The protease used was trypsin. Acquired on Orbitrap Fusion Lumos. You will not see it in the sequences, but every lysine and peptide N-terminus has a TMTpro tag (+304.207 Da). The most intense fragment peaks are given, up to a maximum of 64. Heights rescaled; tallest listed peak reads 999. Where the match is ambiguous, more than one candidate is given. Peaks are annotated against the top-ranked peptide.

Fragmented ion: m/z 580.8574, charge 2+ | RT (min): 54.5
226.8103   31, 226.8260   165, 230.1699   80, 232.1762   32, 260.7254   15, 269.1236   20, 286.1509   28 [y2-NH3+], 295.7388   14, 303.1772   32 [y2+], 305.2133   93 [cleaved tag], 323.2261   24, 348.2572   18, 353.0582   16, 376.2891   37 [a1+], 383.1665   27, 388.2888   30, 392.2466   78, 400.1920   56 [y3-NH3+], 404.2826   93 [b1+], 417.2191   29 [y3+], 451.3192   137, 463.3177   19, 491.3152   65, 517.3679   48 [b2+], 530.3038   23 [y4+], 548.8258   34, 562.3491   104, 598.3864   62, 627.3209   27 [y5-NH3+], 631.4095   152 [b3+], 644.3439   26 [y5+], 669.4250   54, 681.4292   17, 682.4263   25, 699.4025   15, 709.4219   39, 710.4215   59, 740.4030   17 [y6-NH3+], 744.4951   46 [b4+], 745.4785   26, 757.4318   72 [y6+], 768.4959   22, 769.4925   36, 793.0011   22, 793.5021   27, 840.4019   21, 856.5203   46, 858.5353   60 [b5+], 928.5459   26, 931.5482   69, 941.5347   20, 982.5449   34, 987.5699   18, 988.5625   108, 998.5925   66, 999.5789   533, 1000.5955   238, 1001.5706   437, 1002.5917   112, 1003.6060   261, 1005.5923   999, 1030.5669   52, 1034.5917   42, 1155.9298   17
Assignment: VLNLNQR [90%]
Formula: C44[13C]7H90N14[15N]2O14 | Theoretical neutral mass: 1159.6998 Da | Precursor mass error: +0.4 ppm | Matched intensity: 16% | Cleavages seen: 5 of 6 | Precursor neutral mass: 1159.700 Da | Stretches of unproven order: Q6-R7